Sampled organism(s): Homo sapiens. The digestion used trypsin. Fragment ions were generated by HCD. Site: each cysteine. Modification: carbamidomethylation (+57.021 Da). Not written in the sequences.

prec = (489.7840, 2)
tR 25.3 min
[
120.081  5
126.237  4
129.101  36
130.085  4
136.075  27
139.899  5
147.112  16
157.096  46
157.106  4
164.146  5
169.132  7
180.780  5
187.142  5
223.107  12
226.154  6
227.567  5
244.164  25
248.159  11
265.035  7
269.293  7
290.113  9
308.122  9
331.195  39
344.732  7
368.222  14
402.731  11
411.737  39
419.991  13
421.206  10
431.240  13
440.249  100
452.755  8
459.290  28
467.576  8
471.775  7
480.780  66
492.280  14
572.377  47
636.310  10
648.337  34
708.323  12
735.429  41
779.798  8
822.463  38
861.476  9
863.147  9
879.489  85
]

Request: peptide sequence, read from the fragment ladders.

With a charge of 2+, the precursor at m/z 489.7840 amounts to 977.553 Da as a neutral molecule.

With water plus a proton (19.018) as the starting point, the y ladder from the C-terminus reads:
y1 147.112: +128.094 = K
y2 244.164: +97.052 = P
y3 331.195: +87.031 = S
y4 459.290: +128.095 = K
y5 572.377: +113.087 = L/I
y6 735.429: +163.052 = Y
y7 822.463: +87.034 = S
y8 879.489: +57.026 = G
Remainder from the last y ion to MH+: 99.07 = V

The spectrum is assigned to VGSYLKSPK, calculated mass 977.555 Da. Caveat: nothing in these steps tells L from I.

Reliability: 99%
Marked peaks: 129.101 (a2), 130.085 (y1-NH3), 136.075 (Imm-Y), 147.112 (y1), 157.096 (b2), 226.154 (y2-H2O), 244.164 (y2), 290.113 (GSY-H2O internal), 308.122 (GSY internal), 331.195 (y3), 368.222 (y6^2), 402.731 (y7-H2O^2), 411.737 (y7^2), 421.206 (GSYL internal), 431.240 (y8-H2O^2), 440.249 (y8^2), 459.290 (y4), 480.780 (precursor-H2O^2), 492.280 (SYLK internal), 572.377 (y5), 735.429 (y6), 822.463 (y7), 861.476 (y8-H2O), 879.489 (y8)